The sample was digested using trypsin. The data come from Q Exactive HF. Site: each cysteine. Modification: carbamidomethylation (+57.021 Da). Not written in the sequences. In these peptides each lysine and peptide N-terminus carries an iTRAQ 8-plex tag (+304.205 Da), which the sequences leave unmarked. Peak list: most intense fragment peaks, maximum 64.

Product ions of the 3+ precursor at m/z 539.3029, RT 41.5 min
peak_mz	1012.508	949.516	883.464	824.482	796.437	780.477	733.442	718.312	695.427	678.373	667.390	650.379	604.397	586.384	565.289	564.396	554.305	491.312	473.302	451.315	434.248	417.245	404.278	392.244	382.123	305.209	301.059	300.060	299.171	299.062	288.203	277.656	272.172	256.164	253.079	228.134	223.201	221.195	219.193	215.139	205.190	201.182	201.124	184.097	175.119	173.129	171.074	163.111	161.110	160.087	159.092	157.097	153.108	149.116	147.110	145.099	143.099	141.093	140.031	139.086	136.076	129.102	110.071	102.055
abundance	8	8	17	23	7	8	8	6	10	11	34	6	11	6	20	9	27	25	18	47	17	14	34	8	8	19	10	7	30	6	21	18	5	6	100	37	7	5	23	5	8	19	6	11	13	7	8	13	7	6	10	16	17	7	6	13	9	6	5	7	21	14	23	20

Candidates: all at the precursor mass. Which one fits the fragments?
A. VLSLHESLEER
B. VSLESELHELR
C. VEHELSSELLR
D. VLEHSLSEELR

B
Totals of matched b and y ions: 4 for A, 14 for B, 3 for C and 5 for D.

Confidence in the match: high, 99%
Peak assignments:
102.055  imm E
110.071  imm H
175.119  y1
277.656  y4²⁺
288.203  y2
404.278  b1
417.245  y3
473.302  b2-H2O
491.312  b2
554.305  y4
586.384  b3-H2O
604.397  b3
667.390  y5
733.442  b4
796.437  y6
883.464  y7
949.516  b6
1012.508  y8